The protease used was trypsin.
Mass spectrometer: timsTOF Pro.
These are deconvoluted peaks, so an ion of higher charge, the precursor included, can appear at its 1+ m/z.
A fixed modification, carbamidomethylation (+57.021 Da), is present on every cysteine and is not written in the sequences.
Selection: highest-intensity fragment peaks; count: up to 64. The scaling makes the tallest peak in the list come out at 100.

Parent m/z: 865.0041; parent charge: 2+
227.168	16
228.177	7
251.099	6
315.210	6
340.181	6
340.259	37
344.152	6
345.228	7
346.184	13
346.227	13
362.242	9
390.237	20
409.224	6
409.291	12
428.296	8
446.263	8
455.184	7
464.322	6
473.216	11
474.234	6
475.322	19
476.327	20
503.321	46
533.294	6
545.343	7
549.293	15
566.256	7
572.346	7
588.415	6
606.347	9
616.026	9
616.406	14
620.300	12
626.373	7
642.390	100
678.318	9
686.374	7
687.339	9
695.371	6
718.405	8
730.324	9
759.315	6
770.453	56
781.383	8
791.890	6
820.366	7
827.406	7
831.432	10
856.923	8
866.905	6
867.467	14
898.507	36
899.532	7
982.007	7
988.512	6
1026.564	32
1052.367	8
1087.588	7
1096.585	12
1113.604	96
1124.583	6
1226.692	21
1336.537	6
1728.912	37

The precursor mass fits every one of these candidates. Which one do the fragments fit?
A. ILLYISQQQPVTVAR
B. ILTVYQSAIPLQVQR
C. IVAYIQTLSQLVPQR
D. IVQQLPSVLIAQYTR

Pick A, ILLYISQQQPVTVAR.

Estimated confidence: very high, 99%
Peak labels:
- 642.390: y6
- 1113.604: y10
- 770.453: y7
- 503.321: b4
- 340.259: b3
- 898.507: y8
- 1026.564: y9
- 1226.692: y11
- 390.237: internal-LLY
- 616.406: b5
- 1096.585: y10-NH3
- 686.374: y12-H2O^2
- 545.343: y5
- 345.228: y3
- 588.415: a5
- 695.371: y12^2